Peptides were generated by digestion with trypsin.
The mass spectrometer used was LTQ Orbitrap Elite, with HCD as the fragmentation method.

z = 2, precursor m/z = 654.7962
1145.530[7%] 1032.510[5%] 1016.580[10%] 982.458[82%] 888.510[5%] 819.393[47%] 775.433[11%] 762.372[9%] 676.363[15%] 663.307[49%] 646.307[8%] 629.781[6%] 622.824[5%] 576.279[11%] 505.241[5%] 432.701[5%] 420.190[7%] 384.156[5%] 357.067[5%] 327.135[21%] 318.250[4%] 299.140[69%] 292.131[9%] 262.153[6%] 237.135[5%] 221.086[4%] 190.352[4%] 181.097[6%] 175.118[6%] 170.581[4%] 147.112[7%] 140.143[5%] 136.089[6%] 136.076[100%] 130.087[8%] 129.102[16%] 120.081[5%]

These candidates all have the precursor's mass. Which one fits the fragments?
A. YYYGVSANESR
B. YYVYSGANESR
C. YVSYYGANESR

Answer: A
Matched b and y ions stand at 10 for A, 7 for B and 5 for C.

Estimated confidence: firm
Identified fragments:
136.08,imm Y
982.46,y9
299.14,a2
663.31,y6
819.39,y8
327.14,b2
576.28,y5
762.37,y7
1145.53,y10
262.15,y2
175.12,y1
384.16,YYG internal
505.24,y4